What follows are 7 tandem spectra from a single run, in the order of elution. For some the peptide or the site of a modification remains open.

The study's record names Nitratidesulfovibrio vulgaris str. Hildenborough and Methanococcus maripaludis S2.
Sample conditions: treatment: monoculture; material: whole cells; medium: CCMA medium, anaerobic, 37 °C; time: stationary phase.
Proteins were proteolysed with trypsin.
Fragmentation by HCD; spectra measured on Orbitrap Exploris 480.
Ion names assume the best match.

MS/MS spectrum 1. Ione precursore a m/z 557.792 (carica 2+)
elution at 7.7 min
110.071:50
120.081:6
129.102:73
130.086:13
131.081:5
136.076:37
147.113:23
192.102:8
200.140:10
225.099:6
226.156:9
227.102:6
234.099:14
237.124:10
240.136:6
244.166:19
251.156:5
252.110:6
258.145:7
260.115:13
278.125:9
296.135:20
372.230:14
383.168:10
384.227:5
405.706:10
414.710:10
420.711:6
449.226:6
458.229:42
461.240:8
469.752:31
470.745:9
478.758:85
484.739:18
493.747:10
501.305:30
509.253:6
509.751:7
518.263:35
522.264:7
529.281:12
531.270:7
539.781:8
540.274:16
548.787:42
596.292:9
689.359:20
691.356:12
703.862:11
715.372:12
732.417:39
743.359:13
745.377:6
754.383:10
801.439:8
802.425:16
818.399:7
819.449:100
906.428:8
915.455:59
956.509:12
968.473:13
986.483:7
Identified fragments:
y6 689.359
y7 818.399
y8 915.455
y8++ 458.229
b2 200.140
b9++ 470.745
y8-H2O++ 449.226
precursor-H2O++ 548.787
Proposed peptides:
  AKPETGELNR	0.35
Precursor neutral mass: 1113.569 Da

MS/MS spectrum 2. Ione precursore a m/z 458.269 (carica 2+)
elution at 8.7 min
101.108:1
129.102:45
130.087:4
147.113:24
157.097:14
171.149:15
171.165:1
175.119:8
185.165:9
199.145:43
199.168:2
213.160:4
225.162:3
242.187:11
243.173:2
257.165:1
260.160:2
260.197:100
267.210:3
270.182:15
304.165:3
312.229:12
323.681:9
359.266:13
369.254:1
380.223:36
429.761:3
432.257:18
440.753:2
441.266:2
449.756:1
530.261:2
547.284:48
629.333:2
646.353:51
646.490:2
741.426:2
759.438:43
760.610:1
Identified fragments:
y1 175.119
y2 304.165
y3 432.257
y4 547.284
y5 646.353
y5++ 323.681
y6 759.438
y6++ 380.223
y7++ 429.761
b2 157.097
b3 270.182
b4 369.254
y4-NH3 530.261
y5-NH3 629.333
a2 129.102
a3 242.187
precursor-NH3++ 449.756
int(VL-CO) 185.165
int(VL) 213.160
int(VLV) 312.229
imm K 101.108
Proposed peptides:
  GVLVDKER	0.99
Theoretical neutral mass: 914.5185 Da
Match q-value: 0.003
Precursor neutral mass: 914.523 Da

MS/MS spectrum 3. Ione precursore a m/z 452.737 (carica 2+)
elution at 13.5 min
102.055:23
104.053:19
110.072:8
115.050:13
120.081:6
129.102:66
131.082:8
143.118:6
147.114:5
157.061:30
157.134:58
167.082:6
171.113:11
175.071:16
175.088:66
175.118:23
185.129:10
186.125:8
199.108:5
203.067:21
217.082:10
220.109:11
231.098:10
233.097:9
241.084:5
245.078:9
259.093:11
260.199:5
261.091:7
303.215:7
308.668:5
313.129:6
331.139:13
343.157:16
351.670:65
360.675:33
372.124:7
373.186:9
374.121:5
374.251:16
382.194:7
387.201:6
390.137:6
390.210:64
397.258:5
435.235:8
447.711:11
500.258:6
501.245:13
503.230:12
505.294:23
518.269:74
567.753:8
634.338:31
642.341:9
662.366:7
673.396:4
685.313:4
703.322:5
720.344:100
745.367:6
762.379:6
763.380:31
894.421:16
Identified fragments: none made
Proposed peptides: no confident match
Precursor neutral mass: 903.459 Da
Seems to contain ions of: SDEEMEEMAKR (3+), giving y1 175.118, b2 203.067, y2 303.215, y3 374.251, y4 505.294, y5 634.338, y6 763.380, y7 894.421

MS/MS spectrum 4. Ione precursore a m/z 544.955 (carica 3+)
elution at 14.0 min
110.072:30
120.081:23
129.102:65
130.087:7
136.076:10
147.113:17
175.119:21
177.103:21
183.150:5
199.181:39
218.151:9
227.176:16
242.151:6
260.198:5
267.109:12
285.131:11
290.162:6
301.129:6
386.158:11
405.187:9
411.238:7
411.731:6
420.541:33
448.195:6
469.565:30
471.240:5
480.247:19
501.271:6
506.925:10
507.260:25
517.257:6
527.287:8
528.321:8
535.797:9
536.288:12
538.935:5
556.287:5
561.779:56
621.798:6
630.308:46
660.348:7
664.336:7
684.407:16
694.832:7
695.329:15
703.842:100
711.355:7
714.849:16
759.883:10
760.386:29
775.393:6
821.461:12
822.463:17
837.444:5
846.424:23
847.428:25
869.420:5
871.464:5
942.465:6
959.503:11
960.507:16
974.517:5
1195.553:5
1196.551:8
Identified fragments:
y1 175.119
y8++ 480.247
y9++ 561.779
y10++ 630.308
y10+++ 420.541
y11++ 703.842
y11+++ 469.565
y12++ 760.386
y12+++ 507.260
b2 227.176
y8-NH3 942.465
y8-H2O++ 471.240
y10-NH3++ 621.798
y11-H2O++ 694.832
y11-NH3++ 695.329
a2 199.181
int(HY) 301.129
imm H 110.072
imm F 120.081
imm Y 136.076
Proposed peptides:
  IIFHYHTGTMTRR	0.95
Theoretical neutral mass: 1631.8355 Da
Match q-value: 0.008
Precursor neutral mass: 1631.843 Da

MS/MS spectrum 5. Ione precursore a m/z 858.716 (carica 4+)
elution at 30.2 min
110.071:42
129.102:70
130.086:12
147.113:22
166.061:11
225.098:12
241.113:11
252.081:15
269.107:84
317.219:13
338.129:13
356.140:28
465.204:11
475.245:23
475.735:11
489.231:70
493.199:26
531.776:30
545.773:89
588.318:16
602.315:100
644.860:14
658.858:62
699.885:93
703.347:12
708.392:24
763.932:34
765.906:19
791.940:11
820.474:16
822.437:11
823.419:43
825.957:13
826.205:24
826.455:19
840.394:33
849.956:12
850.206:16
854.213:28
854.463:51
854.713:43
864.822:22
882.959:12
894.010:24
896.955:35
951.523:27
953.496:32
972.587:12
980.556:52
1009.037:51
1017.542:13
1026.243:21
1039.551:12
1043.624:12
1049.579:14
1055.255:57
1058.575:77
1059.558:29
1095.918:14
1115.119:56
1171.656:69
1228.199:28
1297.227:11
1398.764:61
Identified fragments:
y1 147.113
y3 317.219
y9 972.587
y10 1043.624
y13 1398.764
y13++ 699.885
y14++ 763.932
y15++ 820.474
y16++ 894.010
y17++ 951.523
y18++ 1009.037
y19++ 1058.575
y20++ 1115.119
y21++ 1171.656
y22++ 1228.199
y23+++ 864.822
y26+++ 980.556
y27+++ 1026.243
y28+++ 1055.255
y29++++ 825.957
b2 269.107
b3 356.140
b4 493.199
b7 840.394
b8++ 489.231
b9++ 545.773
b10++ 602.315
b11++ 658.858
b12++ 708.392
b13++ 765.906
b14++ 823.419
b15++ 896.955
b16++ 953.496
b17++ 1017.542
b29+++ 1095.918
y1-H2O 129.102
y1-NH3 130.086
b3-H2O 338.129
a2 241.113
a4 465.204
precursor-H2O++++ 854.213
precursor-NH3++++ 854.463
int(HS) 225.098
imm H 110.071
y29++++ isotope 826.205
y29++++ 2nd isotope 826.455
precursor-NH3++++ isotope 854.713
Proposed peptides:
  MHSHPLHHLLIVDDFLKPEEAGTLRVEGIK	0.90
  MHSHPLHHLLIVDDFLKPEEAGTLRVDAIK	0.05
The fragments do not clearly separate these candidates.
Theoretical neutral mass: 3430.8184 Da
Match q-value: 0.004
Precursor neutral mass: 3430.835 Da

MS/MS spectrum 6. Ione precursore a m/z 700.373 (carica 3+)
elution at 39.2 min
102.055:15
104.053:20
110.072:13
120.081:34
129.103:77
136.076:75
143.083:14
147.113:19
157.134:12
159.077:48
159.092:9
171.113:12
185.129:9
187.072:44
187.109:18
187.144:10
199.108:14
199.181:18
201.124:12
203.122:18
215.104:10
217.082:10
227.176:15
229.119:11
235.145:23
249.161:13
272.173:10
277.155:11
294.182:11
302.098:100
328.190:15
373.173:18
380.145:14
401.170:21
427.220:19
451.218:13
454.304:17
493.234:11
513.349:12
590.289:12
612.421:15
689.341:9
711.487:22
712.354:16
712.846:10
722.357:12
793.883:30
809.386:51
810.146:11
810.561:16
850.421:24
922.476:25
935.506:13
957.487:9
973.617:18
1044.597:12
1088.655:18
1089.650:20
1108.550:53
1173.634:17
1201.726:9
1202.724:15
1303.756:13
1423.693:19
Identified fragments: none made
Proposed peptides: unknown
Precursor neutral mass: 2098.097 Da

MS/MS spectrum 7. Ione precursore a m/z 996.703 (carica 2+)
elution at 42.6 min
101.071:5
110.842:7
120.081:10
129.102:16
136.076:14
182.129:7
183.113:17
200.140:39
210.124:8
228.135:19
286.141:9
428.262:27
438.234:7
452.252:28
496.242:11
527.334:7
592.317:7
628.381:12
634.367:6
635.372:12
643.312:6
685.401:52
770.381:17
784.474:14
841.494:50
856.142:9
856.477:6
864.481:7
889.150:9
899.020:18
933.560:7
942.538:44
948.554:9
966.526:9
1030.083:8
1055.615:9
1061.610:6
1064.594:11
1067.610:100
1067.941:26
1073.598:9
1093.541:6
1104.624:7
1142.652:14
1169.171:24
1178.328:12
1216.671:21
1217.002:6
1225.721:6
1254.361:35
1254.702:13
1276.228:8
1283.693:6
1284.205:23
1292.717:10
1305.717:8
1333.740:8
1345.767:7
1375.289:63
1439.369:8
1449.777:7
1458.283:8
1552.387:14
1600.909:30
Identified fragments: none made
Proposed peptides: no peptide assigned
Precursor neutral mass: 1991.391 Da